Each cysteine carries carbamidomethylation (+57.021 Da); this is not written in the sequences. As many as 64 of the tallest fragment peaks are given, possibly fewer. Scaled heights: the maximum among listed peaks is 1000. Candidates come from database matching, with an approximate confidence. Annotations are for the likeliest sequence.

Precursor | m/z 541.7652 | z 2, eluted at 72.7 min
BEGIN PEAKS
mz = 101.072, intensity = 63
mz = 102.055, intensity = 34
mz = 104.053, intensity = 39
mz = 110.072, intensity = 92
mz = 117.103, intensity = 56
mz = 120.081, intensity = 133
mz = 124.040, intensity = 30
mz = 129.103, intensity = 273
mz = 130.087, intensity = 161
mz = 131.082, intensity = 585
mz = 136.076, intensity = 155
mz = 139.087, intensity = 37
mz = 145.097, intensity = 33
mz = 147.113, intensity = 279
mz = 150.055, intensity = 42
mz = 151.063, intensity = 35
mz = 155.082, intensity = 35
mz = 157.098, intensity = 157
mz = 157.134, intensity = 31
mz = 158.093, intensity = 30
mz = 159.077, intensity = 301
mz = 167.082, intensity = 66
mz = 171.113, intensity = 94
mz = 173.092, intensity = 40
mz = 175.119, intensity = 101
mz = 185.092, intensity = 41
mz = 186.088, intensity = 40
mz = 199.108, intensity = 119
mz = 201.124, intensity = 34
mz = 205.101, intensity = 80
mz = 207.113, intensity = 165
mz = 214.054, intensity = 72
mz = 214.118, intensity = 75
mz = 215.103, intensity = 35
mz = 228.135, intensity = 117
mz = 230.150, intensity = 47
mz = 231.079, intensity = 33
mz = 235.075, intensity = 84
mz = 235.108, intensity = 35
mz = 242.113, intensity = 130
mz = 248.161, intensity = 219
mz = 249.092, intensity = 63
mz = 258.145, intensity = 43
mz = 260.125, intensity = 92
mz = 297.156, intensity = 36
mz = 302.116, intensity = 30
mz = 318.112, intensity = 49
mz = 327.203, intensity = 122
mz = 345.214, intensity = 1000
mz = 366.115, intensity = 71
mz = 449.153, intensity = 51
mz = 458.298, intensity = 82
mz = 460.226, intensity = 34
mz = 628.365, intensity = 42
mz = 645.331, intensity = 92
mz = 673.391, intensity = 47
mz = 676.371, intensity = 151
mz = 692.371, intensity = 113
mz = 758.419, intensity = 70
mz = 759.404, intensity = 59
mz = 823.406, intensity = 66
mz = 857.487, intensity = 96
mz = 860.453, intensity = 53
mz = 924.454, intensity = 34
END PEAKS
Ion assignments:
y3	345.214
a2	131.082
b2	159.077
y1	147.113
y1-H2O	129.103
y2	248.161
y1-NH3	130.087
y6	676.371
b3-H2O	242.113
y3-H2O	327.203
internal PT	199.108
internal PT-CO	171.113
b3	260.125
internal M(+15.99)S	235.075
y4	458.298
internal M(+15.99)SM	366.115
y7	823.406
internal TM(+15.99)	249.092
y7-CH4SO	759.404
y8-CH4SO	860.453
y2-H2O	230.150
internal AT	173.092
imm M	104.053
internal AT-H2O	155.082
y8	924.454
internal AT-CO	145.097
internal TM(+15.99)-H2O	231.079
Likeliest peptide: SATM(+15.99)SMIPTK
Estimated confidence: 80%
Other possibilities: SATMSM(+15.99)IPTK [15%]
Protein match: Glyceraldehyde-3-phosphate dehydrogenase (gap, A0ABR4R983)
Location: 203-212
Species: Bordetella bronchiseptica
Neutral mass: 1081.516 Da

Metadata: organism=Bordetella bronchiseptica. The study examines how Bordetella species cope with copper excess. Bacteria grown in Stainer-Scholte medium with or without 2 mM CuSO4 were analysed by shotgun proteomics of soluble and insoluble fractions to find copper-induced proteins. Sample details: material: cells; medium: Stainer-Scholte medium. The protein sample was treated with trypsin for digestion. Data were collected on Q Exactive.